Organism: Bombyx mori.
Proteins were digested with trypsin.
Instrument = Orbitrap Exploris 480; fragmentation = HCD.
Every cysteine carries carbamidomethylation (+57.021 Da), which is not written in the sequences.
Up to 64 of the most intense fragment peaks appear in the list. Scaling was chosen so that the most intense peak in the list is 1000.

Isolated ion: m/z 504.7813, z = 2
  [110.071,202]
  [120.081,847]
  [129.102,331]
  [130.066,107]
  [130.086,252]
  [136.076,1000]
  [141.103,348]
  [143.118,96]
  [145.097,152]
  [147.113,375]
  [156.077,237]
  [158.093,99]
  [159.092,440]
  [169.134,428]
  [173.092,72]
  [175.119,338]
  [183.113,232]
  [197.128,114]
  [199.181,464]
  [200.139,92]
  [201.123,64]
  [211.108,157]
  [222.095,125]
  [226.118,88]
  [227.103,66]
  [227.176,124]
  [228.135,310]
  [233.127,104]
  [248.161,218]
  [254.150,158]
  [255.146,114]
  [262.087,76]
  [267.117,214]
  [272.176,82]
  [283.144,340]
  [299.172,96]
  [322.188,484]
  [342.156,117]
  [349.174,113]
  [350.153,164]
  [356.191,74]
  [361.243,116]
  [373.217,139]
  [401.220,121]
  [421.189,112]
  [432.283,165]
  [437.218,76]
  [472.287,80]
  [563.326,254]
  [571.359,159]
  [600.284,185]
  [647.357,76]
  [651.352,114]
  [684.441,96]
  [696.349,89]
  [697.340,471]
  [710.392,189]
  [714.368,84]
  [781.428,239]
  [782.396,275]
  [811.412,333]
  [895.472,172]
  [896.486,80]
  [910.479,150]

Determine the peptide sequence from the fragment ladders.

The precursor is at m/z 504.7813, its charge is 2+, and its neutral mass is 1007.548 Da.

Take water plus a proton (19.018) as the start and read the y series from the C-terminus:
y1 147.113: +128.095 = K
y2 248.161: +101.048 = T
y3 361.243: +113.082 = L/I
y4 432.283: +71.040 = A
y5 563.326: +131.043 = M
y6 710.392: +147.066 = F
y7 781.428: +71.036 = A
y8 895.472: +114.044 = N
From the final y ion to the full peptide (MH+): 113.08 = L/I

In the b series, reading runs from the N-terminus and begins at a proton (1.007):
b2 228.135: +227.128 = a gap that may be A + R, or L/I + N, or Q + V (this step gives no order)
b3 299.172: +71.037 = A

The match is the peptide LNAFMALTK. Its calculated mass is 1007.547 Da. The ladders do not distinguish L from I.

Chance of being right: 99%
Fragment assignments: 120.081 imm. F, 147.113 y1, 129.102 y1-H2O, 228.135 b2, 563.326 y5, 130.086 y1-NH3, 781.428 y7, 248.161 y2, 710.392 y6, 895.472 y8, 432.283 y4, 350.153 AFM internal, 211.108 b2-NH3, 361.243 y3, 421.189 AFMA internal, 299.172 b3, 200.139 a2